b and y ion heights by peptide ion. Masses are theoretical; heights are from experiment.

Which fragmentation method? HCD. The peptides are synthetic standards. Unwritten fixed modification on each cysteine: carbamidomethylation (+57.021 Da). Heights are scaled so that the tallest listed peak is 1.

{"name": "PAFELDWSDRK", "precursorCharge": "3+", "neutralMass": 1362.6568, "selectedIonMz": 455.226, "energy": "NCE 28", "peak_list": [[147.113, 0.16, "y1"], [152.111, 0.26, "y2²⁺"], [169.097, 0.50, "b2"], [303.214, 0.18, "y2"], [316.166, 0.22, "b3"], [346.180, 0.76, "y5²⁺"], [403.693, 0.11, "y6²⁺"], [418.241, 0.17, "y3"], [445.208, 0.47, "b4"], [460.235, 0.19, "y7²⁺"], [505.273, 1.00, "y4"], [524.757, 0.16, "y8²⁺"], [558.292, 0.17, "b5"], [598.291, 0.83, "y9²⁺"], [633.809, 0.89, "y10²⁺"], [673.319, 0.61, "b6"], [691.352, 0.53, "y5"], [806.379, 0.36, "y6"], [919.463, 0.25, "y7"], [1048.506, 0.12, "y8"]]}

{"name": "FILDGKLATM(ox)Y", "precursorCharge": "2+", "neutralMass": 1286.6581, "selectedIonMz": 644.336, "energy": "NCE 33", "peak_list": [[182.081, 0.12, "y1"], [261.160, 1.00, "b2"], [329.117, 0.19, "y2"], [374.244, 0.05, "b3"], [430.164, 0.17, "y3"], [489.271, 0.05, "b4"], [501.201, 0.07, "y4"], [514.260, 0.01, "y9²⁺"], [546.292, 0.01, "b5"], [553.799, 0.01, "b10²⁺"], [614.285, 0.11, "y5"], [674.387, 0.03, "b6"], [742.380, 0.07, "y6"], [787.471, 0.03, "b7"], [799.402, 0.37, "y7"], [858.508, 0.05, "b8"], [914.429, 0.51, "y8"], [959.556, 0.05, "b9"], [1027.513, 0.90, "y9"], [1106.591, 0.01, "b10"], [1140.597, 0.03, "y10"]]}

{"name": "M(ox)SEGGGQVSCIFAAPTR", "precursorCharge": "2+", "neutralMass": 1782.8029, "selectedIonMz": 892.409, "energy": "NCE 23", "peak_list": [[175.119, 0.05, "y1"], [235.075, 0.19, "b2"], [276.167, 0.02, "y2"], [364.117, 0.17, "b3"], [373.219, 1.00, "y3"], [421.139, 0.04, "b4"], [444.257, 0.52, "y4"], [478.160, 0.06, "b5"], [515.294, 0.31, "y5"], [535.182, 0.03, "b6"], [662.362, 0.40, "y6"], [663.240, 0.13, "b7"], [710.854, 0.04, "y14²⁺"], [762.309, 0.28, "b8"], [775.375, 0.09, "y15²⁺"], [818.891, 0.03, "y16²⁺"], [849.341, 0.05, "b9"], [935.477, 0.17, "y8"], [1009.371, 0.04, "b10"], [1022.509, 0.76, "y9"], [1121.577, 0.30, "y10"], [1249.636, 0.09, "y11"], [1269.524, 0.07, "b12"], [1306.657, 0.13, "y12"], [1340.561, 0.16, "b13"], [1363.679, 0.09, "y13"], [1411.598, 0.33, "b14"], [1420.700, 0.28, "y14"], [1549.743, 0.06, "y15"], [1636.775, 0.02, "y16"]]}